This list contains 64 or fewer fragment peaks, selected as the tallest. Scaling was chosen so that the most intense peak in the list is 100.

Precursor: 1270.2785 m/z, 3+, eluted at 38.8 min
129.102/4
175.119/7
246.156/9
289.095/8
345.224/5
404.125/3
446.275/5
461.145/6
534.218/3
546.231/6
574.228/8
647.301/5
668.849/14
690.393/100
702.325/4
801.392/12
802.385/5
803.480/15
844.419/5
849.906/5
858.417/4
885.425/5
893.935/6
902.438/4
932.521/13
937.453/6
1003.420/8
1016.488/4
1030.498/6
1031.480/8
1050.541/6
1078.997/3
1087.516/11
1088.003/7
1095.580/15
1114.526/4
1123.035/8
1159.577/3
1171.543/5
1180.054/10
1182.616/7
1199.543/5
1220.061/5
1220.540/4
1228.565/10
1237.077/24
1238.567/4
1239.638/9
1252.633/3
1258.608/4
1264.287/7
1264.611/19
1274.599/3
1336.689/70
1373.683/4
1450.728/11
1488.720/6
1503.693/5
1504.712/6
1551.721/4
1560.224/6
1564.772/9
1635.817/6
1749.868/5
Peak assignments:
175.119,y1
246.156,y2
289.095,b2
345.224,y3
404.125,b3
446.275,y4
461.145,b4
534.218,int(PGSYE)
546.231,a5
574.228,b5
647.301,int(PGSYEI)
668.849,y12^2+
690.393,y6
702.325,b6
801.392,b7
803.480,y7
849.906,b15-17^2+
858.417,b15^2+
885.425,b8-17
893.935,b16^2+
902.438,b8
932.521,y8
937.453,b17^2+
1030.498,b18^2+
1031.480,b9
1078.997,b19-17^2+
1087.516,b19^2+
1095.580,y9
1114.526,b20-17^2+
1123.035,b20^2+
1159.577,b10
1171.543,b21-17^2+
1180.054,b21^2+
1182.616,y10
1228.565,b22-17^2+
1237.077,b22^2+
1239.638,y11
1264.287,prec-18^3+
1264.611,prec-17^3+
1274.599,b11
1336.689,y12
1373.683,b12
1450.728,y13
1488.720,b13
1503.693,b27^2+
1504.712,y27^2+
1551.721,b28-17^2+
1560.224,b28^2+
1564.772,y14
1635.817,y15
1749.868,y16
Proposed peptide: NC(+71.04)DGLKVTEKDVDNLASWNANNPGSYEIPFTVAR (75%)
Neutral mass: 3807.814 Da

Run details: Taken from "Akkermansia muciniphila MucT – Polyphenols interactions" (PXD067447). Taxonomy: Akkermansia muciniphila ATCC BAA-835. Sample conditions: strain: MucT (ATCC BAA-835); material: cells; medium: basal medium; treatment: vehicle control; time: 21 h. Enzyme: trypsin. Instrument: Orbitrap Exploris 480 (fragmentation by HCD).